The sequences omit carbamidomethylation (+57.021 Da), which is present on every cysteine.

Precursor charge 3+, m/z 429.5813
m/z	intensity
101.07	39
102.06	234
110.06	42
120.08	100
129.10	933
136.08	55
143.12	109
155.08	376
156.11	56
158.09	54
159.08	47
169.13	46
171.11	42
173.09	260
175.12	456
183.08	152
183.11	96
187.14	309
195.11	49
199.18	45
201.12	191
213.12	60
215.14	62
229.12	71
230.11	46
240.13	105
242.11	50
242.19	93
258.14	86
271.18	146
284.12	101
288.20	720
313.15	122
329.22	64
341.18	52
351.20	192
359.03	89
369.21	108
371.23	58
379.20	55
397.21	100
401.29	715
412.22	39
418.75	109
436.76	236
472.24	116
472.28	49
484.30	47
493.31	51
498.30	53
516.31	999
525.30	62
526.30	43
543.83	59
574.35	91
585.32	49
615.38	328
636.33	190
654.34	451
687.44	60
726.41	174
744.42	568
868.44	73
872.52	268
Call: EATLKEVDILR [0.99]
Formula: C56H99N15O19
Theoretical neutral mass: 1285.7242 Da
Matched intensity: 68%
Bond coverage: 9 of 10
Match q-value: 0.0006
Protein match: Phosphorylase b kinase gamma catalytic chain, skeletal muscle/heart isoform (PHKG1, Q16816)
Position in protein: 69-79
Organism: Homo sapiens
Observed mass: 1285.722 Da
Order taken from the database: E1-A2
Peak assignments: 175.12 y1 +R, 288.20 y2 +L, 401.29 y3 +I, 516.31 y4 +D, 615.38 y5 +V, 744.42 y6 +E, 872.52 y7 +K, 436.76 y7^2, 493.31 y8^2 +L, 543.83 y9^2 +T, 158.09 y1-17, 271.18 y2-17, 498.30 y4-18, 726.41 y6-18, 484.30 y8-18^2, 183.08 b2-18, 284.12 b3-18, 397.21 b4-18, 525.30 b5-18, 654.34 b6-18, 868.44 b8-18, 102.06 a1, 173.09 a2, 187.14 int(TL-28), 201.12 int(EV-28), 215.14 int(TL), 229.12 int(EV), 240.13 int(KE-18), 242.19 int(LK), 258.14 int(KE), 371.23 int(LKE), 472.24 int(KEVD), 472.28 int(TLKE)

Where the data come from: The sample is from Homo sapiens. Conditions of this sample: material: right atrium biopsy; clinical group: mitral valve regurgitation; fraction: 4. Protein digestion was performed with trypsin. The mass spectrometer used was Q Exactive, with HCD as the fragmentation method.